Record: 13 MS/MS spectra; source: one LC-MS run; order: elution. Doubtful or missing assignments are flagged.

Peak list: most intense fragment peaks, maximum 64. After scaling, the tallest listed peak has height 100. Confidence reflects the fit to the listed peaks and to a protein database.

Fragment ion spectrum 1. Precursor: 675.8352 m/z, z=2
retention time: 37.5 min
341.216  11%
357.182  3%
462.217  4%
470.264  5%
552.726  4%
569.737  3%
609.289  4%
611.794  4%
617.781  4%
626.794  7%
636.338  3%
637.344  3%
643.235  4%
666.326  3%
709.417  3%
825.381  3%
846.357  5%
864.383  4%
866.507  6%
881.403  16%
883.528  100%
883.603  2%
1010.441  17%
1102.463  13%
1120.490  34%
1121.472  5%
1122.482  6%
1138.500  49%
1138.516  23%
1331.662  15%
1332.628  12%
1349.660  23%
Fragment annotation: 462.217 [y_4]; 609.289 [y_5 +F]; 881.403 [y_8 +GNT]; 1010.441 [y_9 +E]; 1138.500 [y_10 +Q]; 341.216 [b_3 +VIQ]; 470.264 [b_4 +E]; 864.383 [y_8-NH3]; 1120.490 [y_10-H2O]; 1121.472 [y_10-NH3]; 617.781 [y_11-NH3^2]; 1122.482 [y_10-NH3+i]
Best match: VIQEGNTFEGEK
Estimated confidence: high, 90%
Mods: none
Elemental formula: C58H91N15O22
Share of listed intensity explained: 40%
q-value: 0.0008

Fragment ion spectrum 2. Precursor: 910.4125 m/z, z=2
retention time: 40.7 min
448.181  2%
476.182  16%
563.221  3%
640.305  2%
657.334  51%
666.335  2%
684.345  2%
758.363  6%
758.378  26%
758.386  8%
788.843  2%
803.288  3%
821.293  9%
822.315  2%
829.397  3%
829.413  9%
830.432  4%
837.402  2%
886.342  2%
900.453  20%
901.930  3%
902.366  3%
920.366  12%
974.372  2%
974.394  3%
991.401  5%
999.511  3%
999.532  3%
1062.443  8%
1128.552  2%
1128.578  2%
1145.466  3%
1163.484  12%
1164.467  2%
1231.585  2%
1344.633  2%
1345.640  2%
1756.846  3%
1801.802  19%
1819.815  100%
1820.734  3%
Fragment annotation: 657.334 [y_6]; 758.378 [y_7 +T]; 829.413 [y_8 +A]; 900.453 [y_9 +A]; 999.532 [y_10 +V]; 1128.552 [y_11 +E]; 1344.633 [y_13 +SE]; 476.182 [b_4]; 563.221 [b_5 +S]; 821.293 [b_7 +EE]; 920.366 [b_8 +V]; 991.401 [b_9 +A]; 1062.443 [b_10 +A]; 1163.484 [b_11 +T]; 640.305 [y_6-NH3]; 803.288 [b_7-H2O]; 902.366 [b_8-H2O]; 974.372 [b_9-NH3]; 1145.466 [b_11-H2O]; 1819.815 [parent]; 1345.640 [y_13+i]
Best match: M[Oxidation]NDVSEEVAATPGQEAR
Estimated confidence: very high, 99%
Mods: oxidation on M1
Elemental formula: C72H118N22O31S
Share of listed intensity explained: 80%
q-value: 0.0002

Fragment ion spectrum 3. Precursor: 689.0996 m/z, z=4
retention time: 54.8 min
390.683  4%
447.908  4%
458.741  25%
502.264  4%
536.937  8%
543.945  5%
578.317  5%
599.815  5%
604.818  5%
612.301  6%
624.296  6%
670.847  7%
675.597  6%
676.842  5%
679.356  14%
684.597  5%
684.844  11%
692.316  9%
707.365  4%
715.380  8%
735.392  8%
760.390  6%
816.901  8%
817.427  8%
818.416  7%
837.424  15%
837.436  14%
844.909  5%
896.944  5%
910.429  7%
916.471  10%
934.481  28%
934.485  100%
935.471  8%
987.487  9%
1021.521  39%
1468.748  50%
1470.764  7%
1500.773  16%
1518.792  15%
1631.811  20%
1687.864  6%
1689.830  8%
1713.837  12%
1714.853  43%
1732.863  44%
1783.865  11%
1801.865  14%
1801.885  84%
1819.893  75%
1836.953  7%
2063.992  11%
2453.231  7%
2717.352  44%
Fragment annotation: 578.317 [y_5]; 679.356 [y_6 +T]; 837.436 [y_8 +GT]; 934.485 [y_9 +P]; 1021.521 [y_10 +S]; 692.316 [b_6]; 670.847 [b_12^2]; 1468.748 [b_13 +Q]; 1631.811 [b_14 +Y]; 1732.863 [b_15 +T]; 1819.893 [b_16 +S]; 987.487 [b_18^2 +PG]; 916.471 [y_9-H2O]; 458.741 [y_9-H2O^2]; 502.264 [y_10-H2O^2]; 1714.853 [b_15-H2O]; 1801.885 [b_16-H2O]; 684.597 [parent-H2O^4]; 684.844 [parent-NH3^4]
Best match: WDPHGVPRPQIGQYTSPGTTTTTQK
Estimated confidence: high, 90%
Mods: none
Elemental formula: C121H185N35O39
Share of listed intensity explained: 63%
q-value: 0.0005

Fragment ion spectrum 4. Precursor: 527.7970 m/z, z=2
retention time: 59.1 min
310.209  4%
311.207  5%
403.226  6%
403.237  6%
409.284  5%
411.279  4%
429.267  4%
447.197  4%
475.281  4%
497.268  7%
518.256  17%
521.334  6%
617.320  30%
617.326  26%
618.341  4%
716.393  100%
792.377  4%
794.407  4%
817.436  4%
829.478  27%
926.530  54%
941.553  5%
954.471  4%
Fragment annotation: 403.226 [y_3 +LDR]; 518.256 [y_4 +D]; 617.326 [y_5 +V]; 716.393 [y_6 +V]; 829.478 [y_7 +I]; 926.530 [y_8 +P]; 310.209 [int(PIV)]; 409.284 [int(PIVV)]
Best match: GAPIVVDLDR
Estimated confidence: very high, 99%
Mods: none
Elemental formula: C46H79N13O15
Share of listed intensity explained: 72%
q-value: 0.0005

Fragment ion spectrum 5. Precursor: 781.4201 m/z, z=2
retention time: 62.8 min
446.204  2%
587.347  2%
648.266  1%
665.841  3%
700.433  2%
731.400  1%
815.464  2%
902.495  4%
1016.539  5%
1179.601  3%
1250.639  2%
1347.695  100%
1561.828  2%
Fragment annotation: 587.347 [y_5]; 700.433 [y_6 +I]; 815.464 [y_7 +D]; 902.495 [y_8 +S]; 1016.539 [y_9 +N]; 1179.601 [y_10 +Y]; 1250.639 [y_11 +A]; 1347.695 [y_12 +P]; 665.841 [y_12-NH3^2]; 1561.828 [parent]; 446.204 [int(PAYN)]; 648.266 [int(PAYNSD)]
Best match: TLPAYNSDIQQALK
Estimated confidence: very high, 99%
Mods: none
Elemental formula: C69H112N18O23
Share of listed intensity explained: 99%
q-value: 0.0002

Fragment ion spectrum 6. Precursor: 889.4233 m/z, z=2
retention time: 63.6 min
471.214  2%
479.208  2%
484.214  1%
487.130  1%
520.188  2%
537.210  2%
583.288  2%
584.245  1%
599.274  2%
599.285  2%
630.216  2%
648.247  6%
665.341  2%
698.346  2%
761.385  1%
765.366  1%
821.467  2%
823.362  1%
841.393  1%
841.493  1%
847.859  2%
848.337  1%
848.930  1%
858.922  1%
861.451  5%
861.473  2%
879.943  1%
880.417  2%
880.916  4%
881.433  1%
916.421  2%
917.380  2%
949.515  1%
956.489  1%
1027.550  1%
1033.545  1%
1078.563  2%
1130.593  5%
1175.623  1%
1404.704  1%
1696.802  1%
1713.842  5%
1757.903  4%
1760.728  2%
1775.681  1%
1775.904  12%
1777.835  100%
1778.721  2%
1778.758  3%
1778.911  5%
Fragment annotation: 665.341 [y_7]; 861.451 [y_9 +PV]; 1033.545 [y_11 +TA]; 1130.593 [y_12 +P]; 520.188 [b_4]; 648.247 [b_5 +Q]; 917.380 [b_8 +PTA]; 584.245 [b_5-CH4SO]; 880.417 [parent-H2O^2]; 880.916 [parent-NH3^2]; 1777.835 [parent]
Best match: WGEM[Oxidation]QPTAPVFAAGGSR
Estimated confidence: high, 90%
Mods: oxidation on M4
Elemental formula: C78H116N22O24S
Share of listed intensity explained: 62%
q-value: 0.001

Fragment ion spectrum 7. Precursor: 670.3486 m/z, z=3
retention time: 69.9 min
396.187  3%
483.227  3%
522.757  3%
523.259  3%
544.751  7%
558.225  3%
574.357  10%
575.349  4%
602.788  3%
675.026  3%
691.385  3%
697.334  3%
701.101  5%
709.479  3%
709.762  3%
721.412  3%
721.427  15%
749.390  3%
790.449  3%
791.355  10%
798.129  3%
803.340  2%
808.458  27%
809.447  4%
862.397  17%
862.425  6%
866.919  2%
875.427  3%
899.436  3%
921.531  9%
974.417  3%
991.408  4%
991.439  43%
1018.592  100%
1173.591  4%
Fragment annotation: 574.357 [y_5]; 721.427 [y_6 +F]; 808.458 [y_7 +S]; 921.531 [y_8 +L]; 1018.592 [y_9 +P]; 791.355 [b_7]; 396.187 [b_7^2]; 862.397 [b_8 +A]; 991.439 [b_9 +E]; 544.751 [b_10^2 +P]; 875.427 [b_16^2]; 790.449 [y_7-H2O]; 974.417 [b_9-NH3]; 866.919 [b_16-NH3^2]
Best match: ASKPYEDAEPLSFSQVLK
Estimated confidence: high, 90%
Mods: none
Elemental formula: C91H141N21O30
Share of listed intensity explained: 78%
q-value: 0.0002

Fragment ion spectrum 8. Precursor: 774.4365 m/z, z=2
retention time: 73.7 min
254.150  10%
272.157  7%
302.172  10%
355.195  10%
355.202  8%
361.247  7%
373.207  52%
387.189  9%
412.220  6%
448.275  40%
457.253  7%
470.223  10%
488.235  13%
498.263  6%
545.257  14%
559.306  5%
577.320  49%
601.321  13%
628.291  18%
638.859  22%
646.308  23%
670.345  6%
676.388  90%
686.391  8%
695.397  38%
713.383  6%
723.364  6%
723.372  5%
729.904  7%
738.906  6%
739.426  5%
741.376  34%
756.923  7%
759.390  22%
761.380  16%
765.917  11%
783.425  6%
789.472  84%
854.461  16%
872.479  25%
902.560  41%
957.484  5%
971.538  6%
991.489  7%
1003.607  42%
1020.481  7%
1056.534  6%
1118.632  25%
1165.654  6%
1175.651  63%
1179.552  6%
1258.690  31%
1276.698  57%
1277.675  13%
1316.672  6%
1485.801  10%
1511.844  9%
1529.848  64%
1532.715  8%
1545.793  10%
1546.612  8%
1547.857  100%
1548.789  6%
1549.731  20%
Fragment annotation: 361.247 [y_3 +ITK]; 448.275 [y_4 +S]; 577.320 [y_5 +E]; 676.388 [y_6 +V]; 789.472 [y_7 +I]; 902.560 [y_8 +L]; 1003.607 [y_9 +T]; 1118.632 [y_10 +D]; 1175.651 [y_11 +G]; 1276.698 [y_12 +T]; 638.859 [y_12^2]; 695.397 [y_13^2 +I]; 738.906 [y_14^2 +S]; 272.157 [b_3 +ASI]; 373.207 [b_4 +T]; 545.257 [b_6 +GD]; 646.308 [b_7 +T]; 759.390 [b_8 +L]; 872.479 [b_9 +I]; 971.538 [b_10 +V]; 559.306 [y_5-H2O]; 1258.690 [y_12-H2O]; 686.391 [y_13-H2O^2]; 729.904 [y_14-H2O^2]; 254.150 [b_3-H2O]; 355.195 [b_4-H2O]; 412.220 [b_5-H2O]; 628.291 [b_7-H2O]; 741.376 [b_8-H2O]; 854.461 [b_9-H2O]; 765.917 [parent-NH3^2]; 1547.857 [parent]; 302.172 [int(SIT)]; 387.189 [int(ITGD)]
Best match: ASITGDTLIVESITK
Estimated confidence: very high, 99%
Mods: none
Elemental formula: C67H118N16O25
Share of listed intensity explained: 76%
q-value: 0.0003

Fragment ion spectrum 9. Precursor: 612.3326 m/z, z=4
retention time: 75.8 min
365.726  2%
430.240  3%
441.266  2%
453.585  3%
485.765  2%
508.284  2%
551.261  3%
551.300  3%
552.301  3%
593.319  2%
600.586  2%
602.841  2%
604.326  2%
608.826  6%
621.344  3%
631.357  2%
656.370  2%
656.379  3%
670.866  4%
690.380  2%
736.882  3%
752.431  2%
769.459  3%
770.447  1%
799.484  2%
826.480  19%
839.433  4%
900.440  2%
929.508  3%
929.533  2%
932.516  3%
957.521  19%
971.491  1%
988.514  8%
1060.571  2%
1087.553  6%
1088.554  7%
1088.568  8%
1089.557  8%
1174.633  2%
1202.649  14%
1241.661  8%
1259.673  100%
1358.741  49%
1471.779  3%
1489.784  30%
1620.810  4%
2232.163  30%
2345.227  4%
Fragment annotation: 365.726 [y_7^2]; 430.240 [y_8^2 +E]; 988.514 [y_9 +E]; 551.300 [y_10^2 +L]; 1202.649 [y_11 +T]; 1259.673 [y_12 +G]; 1358.741 [y_13 +V]; 453.585 [y_13^3]; 1489.784 [y_14 +M]; 1620.810 [y_15 +M]; 839.433 [y_16^2 +G]; 2232.163 [y_21]; 2345.227 [y_22 +I]; 656.370 [b_6]; 769.459 [b_7 +L]; 826.480 [b_8 +G]; 957.521 [b_9 +M]; 1088.554 [b_10 +M]; 656.379 [y_6-NH3]; 971.491 [y_9-NH3]; 485.765 [y_9-H2O^2]; 593.319 [y_11-NH3^2]; 1241.661 [y_12-H2O]; 621.344 [y_12-H2O^2]; 670.866 [y_13-H2O^2]; 1471.779 [y_14-H2O]; 736.882 [y_14-NH3^2]; 752.431 [b_7-NH3]; 1060.571 [a_10]; 1089.557 [b_10+i]
Best match: TIVRGELGMMVGTLEEGRASAIR
Estimated confidence: very high, 99%
Mods: none
Elemental formula: C102H180N32O33S2
Share of listed intensity explained: 86%
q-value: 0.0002

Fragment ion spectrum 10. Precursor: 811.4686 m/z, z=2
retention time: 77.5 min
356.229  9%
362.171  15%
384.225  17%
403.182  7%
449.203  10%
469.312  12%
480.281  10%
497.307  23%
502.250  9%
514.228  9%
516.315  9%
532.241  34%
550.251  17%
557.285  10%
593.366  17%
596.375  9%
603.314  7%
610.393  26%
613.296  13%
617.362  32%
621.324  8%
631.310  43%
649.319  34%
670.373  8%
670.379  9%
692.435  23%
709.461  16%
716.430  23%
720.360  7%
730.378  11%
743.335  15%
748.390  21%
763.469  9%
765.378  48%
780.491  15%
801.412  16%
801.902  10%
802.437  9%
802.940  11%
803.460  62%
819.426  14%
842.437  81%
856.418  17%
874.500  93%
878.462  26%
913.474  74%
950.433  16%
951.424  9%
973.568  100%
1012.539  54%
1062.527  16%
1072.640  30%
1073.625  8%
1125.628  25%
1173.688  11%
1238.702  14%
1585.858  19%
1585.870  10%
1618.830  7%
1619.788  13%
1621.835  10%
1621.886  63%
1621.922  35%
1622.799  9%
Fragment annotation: 842.437 [y_8]; 913.474 [y_9 +A]; 1012.539 [y_10 +V]; 1125.628 [y_11 +L]; 1238.702 [y_12 +L]; 384.225 [b_4]; 497.307 [b_5 +L]; 610.393 [b_6 +L]; 709.461 [b_7 +V]; 780.491 [b_8 +A]; 480.281 [b_5-NH3]; 593.366 [b_6-NH3]; 692.435 [b_7-NH3]; 763.469 [b_8-NH3]; 356.229 [a_4]; 469.312 [a_5]; 1621.922 [parent]
Best match: LGNVLLVAPADEIAAR
Estimated confidence: high, 90%
Mods: none
Elemental formula: C72H124N20O22
Share of listed intensity explained: 32%
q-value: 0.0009

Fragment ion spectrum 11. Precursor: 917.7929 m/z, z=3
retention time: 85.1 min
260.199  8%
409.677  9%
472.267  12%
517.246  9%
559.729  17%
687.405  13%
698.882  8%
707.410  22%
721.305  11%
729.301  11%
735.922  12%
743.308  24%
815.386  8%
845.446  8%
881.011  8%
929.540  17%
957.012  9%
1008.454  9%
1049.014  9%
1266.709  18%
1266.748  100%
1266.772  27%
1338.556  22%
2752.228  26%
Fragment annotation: 260.199 [y_2 +LK]; 687.405 [y_6]; 1266.748 [y_12]; 707.410 [y_13^2 +F]; 735.922 [y_14^2 +G]; 409.677 [b_7^2]; 559.729 [b_10^2 +DNA]; 1338.556 [b_12 +YG]; 743.308 [b_13^2 +F]; 698.882 [y_13-NH3^2]; 729.301 [b_6-H2O]
Best match: M[Oxidation]AYHDLADNAYGFPLGAQIEIGQLK
Estimated confidence: high, 90%
Mods: oxidation on M1
Elemental formula: C124H187N31O38S
Share of listed intensity explained: 59%
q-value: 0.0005

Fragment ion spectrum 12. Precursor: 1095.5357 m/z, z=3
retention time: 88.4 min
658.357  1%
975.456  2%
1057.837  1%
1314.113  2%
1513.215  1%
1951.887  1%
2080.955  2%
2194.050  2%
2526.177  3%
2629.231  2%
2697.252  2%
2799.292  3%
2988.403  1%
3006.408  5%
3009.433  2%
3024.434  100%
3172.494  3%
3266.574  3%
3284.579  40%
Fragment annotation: 975.456 [y_9]; 2080.955 [y_19]; 2194.050 [y_20 +L]; 2526.177 [y_23 +GFQ]; 1314.113 [y_24^2 +T]; 2799.292 [y_26 +TA]; 3024.434 [y_28 +PQ]; 1057.837 [y_29^3 +F]; 658.357 [b_6]; 3006.408 [y_28-H2O]; 1951.887 [b_18-NH3]; 3284.579 [parent]
Best match: LFPQTATGFQLQSSEFEGLDLEAGHFTEGK
Estimated confidence: low, 60%

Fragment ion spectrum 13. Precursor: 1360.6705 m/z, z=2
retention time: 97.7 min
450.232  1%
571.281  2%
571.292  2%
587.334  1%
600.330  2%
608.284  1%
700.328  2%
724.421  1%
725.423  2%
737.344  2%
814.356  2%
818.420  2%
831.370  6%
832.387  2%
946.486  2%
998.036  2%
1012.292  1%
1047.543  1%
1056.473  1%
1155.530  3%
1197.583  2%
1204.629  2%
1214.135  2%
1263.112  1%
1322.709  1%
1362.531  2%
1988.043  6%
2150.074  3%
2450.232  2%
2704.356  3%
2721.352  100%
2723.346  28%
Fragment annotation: 724.421 [y_6]; 1322.709 [y_12]; 2150.074 [y_20]; 571.292 [b_5]; 700.328 [b_6 +E]; 831.370 [b_7 +M]; 1056.473 [b_9 +PQ]; 1155.530 [b_10 +V]
Best match: VGDWIEMPQVGADGDVVDITLYTVK
Estimated confidence: high, 90%
Mods: none
Elemental formula: C122H190N28O40S
Share of listed intensity explained: 10%
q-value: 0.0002

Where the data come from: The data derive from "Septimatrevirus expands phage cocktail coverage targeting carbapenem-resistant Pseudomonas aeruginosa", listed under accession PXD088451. Digestion of the proteins employed trypsin. The peptides were measured on timsTOF HT.